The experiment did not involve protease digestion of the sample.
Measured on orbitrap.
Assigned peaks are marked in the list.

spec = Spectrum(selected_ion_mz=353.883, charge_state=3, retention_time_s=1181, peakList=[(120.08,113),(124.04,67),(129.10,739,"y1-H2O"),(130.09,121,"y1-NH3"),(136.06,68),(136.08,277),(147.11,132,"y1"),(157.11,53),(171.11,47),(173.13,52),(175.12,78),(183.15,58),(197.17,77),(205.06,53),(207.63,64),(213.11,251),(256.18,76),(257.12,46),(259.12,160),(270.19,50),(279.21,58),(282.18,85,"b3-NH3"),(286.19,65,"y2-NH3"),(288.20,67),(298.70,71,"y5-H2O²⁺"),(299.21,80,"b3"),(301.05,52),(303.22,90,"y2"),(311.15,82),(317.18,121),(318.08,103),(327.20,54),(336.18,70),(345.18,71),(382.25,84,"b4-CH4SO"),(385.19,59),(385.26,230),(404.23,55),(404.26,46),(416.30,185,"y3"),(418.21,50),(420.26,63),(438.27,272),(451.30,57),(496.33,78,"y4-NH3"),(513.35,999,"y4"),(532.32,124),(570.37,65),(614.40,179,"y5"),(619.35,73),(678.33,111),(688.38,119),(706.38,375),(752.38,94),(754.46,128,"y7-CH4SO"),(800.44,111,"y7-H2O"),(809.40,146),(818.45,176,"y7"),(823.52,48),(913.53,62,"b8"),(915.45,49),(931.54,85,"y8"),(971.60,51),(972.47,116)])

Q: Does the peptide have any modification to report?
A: Yes. What should be reported: oxidation on M4.

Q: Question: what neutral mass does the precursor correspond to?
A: The expression (m/z − 1.00728) × 3 evaluates to 1058.627 Da.

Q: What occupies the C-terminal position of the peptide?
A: K (lysine).

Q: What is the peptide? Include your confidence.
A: KLGM(ox)TPIRK (99%)

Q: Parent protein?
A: Structural maintenance of chromosomes flexible hinge domain-containing protein 1 (SMCHD1, A6NHR9), residues 1958 to 1966.

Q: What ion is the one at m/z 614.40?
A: Peak m/z 614.40 -> y5: the last 5 residues (TPIRK), charge 1+.

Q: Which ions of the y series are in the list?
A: y1, y2, y3, y4, y5, y7 and y8.

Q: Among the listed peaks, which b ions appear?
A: b3 and b8.